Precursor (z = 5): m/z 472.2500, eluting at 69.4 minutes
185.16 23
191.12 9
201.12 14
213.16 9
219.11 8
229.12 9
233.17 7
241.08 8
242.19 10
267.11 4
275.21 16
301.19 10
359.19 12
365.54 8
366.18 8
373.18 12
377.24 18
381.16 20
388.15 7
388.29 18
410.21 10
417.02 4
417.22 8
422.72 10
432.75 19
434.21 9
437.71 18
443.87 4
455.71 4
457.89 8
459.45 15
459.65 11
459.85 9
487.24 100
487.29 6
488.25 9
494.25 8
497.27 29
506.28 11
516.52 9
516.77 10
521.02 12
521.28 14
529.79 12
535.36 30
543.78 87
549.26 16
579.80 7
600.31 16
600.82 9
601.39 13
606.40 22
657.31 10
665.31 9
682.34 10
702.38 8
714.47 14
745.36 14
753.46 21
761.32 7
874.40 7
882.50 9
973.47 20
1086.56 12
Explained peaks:
275.21	y2 +KK
388.29	y3 +L
535.36	y4 +F
606.40	y5 +A
753.46	y6 +F
377.24	y6++
882.50	y7 +E
506.28	y8++ +E
579.80	y9++ +M[Oxidation]
213.16	b2 +VL
745.36	b6
373.18	b6++
422.72	b7++ +V
973.47	b8 +E
487.24	b8++
1086.56	b9 +L
543.78	b9++
657.31	b16+++
432.75	y7-H2O++
497.27	y8-H2O++
185.16	a2
459.45	p-CH4SO^5
191.12	internal-FA-CO
201.12	internal-VE-CO
219.11	internal-FA
229.12	internal-VE
242.19	internal-LK
267.11	internal-HE
366.18	internal-FAF
459.65	p-CH4SO^5 M+1
459.85	p-CH4SO^5 M+2
Candidate: VLHEEHVELLM[Oxidation]EEFAFLKK (confidence 99%)
Elemental formula: C109H169N25O31S
Mass error: -0.0 ppm
Explained intensity: 64%
Cleavages seen: 13 of 18
Protein: Biliverdin reductase A (BLVRA, P53004)
Position in protein: 120-138
Protein's organism: Homo sapiens
Order not fixed by the main ion series: V1-L2, H3-H6

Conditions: Sample species: Homo sapiens. The sample: material: exosomes (extracellular vesicles) from AML blasts; clinical group: acute myeloid leukemia; method: LC-MS/MS, Q Exactive. The proteins underwent trypsin digestion. The fragments were produced by HCD.